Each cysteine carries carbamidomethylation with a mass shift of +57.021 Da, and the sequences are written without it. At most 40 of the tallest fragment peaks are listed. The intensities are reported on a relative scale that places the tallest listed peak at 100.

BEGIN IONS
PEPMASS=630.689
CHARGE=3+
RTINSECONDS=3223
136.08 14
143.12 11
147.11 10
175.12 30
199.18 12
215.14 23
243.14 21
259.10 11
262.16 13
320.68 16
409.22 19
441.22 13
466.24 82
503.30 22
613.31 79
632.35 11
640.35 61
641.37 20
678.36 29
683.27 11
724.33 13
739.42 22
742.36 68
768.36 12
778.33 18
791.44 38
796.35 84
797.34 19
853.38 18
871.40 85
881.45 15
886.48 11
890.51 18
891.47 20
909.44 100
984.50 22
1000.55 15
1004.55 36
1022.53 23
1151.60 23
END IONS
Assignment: [Formyl]-APIRPDIVNFVHTNLR
Confidence: about even, 60%
Precursor neutral mass: 1889.045 Da
Labelled peaks: 175.12 is y1, 503.30 is y4, 640.35 is y5, 320.68 is y5++, 739.42 is y6, 886.48 is y7, 1000.55 is y8, 678.36 is b6, 791.44 is b7, 890.51 is b8, 1004.55 is b9, 1151.60 is b10, 466.24 is int. HTNL

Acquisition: Species of origin: Homo sapiens. The sample: material: kidney biopsy, formalin-fixed paraffin-embedded; clinical group: focal segmental glomerulosclerosis (children). Protease for the digest: trypsin. Note that the data were acquired on Q Exactive HF with HCD fragmentation.